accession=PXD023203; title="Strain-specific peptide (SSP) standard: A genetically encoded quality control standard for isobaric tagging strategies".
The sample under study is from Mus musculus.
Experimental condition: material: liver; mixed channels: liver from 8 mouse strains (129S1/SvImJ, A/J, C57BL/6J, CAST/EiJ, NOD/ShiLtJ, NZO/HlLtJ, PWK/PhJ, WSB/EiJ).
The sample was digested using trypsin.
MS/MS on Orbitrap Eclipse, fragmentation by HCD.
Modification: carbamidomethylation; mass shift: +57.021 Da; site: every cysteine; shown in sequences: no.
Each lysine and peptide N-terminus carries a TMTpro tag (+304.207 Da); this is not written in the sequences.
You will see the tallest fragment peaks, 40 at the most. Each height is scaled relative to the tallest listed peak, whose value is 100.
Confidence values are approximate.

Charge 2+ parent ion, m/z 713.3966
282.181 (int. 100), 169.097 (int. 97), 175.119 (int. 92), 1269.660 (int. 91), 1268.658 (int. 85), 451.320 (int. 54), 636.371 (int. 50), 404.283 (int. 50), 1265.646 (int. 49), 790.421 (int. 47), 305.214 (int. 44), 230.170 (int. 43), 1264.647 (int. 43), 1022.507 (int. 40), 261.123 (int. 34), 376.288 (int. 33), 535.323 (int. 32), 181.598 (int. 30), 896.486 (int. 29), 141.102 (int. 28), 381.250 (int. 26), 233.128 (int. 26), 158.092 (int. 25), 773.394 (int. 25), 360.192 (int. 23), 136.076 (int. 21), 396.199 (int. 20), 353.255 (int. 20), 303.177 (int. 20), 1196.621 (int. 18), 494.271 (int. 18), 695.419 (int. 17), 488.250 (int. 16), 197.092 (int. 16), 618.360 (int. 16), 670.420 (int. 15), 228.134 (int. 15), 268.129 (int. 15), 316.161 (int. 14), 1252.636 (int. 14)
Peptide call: VMTPYVQQR, probability 99%
PTMs: only the fixed ones
Elemental formula: C57[13C]7H105N15[15N]2O17S
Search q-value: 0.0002
From protein: Membrane progesterone receptor epsilon (Paqr9, Q6TCG2)
Location: 185-193
Protein's organism: Mus musculus
Order taken from the database: P4-Y5, V6-Q7
Peak annotations: {"y1": 175.119, "y2": 303.177, "y6": 790.421, "y8": 1022.507, "b1": 404.283, "b2": 535.323, "b3": 636.371, "b5": 896.486, "y1-NH3": 158.092, "y6-NH3": 773.394, "b3-H2O": 618.360, "a1": 376.288, "int PYV": 360.192, "int PYVQ": 488.250, "Imm-Y": 136.076, "cleaved tag": 305.214}